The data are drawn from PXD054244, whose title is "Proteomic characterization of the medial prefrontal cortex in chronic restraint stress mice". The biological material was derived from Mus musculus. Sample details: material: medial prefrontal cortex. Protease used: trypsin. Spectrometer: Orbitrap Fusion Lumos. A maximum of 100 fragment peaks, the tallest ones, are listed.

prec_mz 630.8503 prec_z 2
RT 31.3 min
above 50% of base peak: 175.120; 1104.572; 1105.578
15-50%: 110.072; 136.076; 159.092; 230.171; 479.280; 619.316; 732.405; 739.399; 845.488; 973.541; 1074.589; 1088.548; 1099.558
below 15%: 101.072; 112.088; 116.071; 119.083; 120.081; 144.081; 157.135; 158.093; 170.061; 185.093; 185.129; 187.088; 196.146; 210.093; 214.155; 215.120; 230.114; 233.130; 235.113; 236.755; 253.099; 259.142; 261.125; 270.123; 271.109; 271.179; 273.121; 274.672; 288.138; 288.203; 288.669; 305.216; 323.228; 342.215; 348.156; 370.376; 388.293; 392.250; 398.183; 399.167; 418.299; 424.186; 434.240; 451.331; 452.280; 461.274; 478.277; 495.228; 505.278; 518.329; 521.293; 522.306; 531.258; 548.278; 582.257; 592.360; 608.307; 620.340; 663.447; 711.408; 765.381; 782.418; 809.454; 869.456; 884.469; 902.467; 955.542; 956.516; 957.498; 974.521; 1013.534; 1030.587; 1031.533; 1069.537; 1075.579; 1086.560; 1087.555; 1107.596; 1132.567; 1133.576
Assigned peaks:
- 175.120: y1
- 288.203: y2
- 522.306: y4
- 782.418: y6
- 869.456: y7
- 392.250: b1
- 479.280: b2
- 739.399: b4
- 902.467: b5
- 158.093: y1-NH3
- 271.179: y2-NH3
- 342.215: y3-NH3
- 505.278: y4-NH3
- 765.381: y6-NH3
- 461.274: b2-H2O
- 884.469: b5-H2O
- 711.408: a4
- 348.156: int(SPY)
- 424.186: int(PYY)
- 495.228: int(PYYA)
- 608.307: int(PYYAL)
- 112.088: immonium R-NH3
- 136.076: immonium Y
- 305.216: whole tag
Top candidate: (tmtpro)-SSPYYALR
Match confidence: very strong
Modified residues: a TMTpro tag on the N-terminus | Theoretical neutral mass: 1259.6835 Da | Explained intensity: 27% | Backbone bonds with an ion: 6 of 7 | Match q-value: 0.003 | Protein's organism: Mus musculus | Residues whose order the peaks leave open: P3-Y4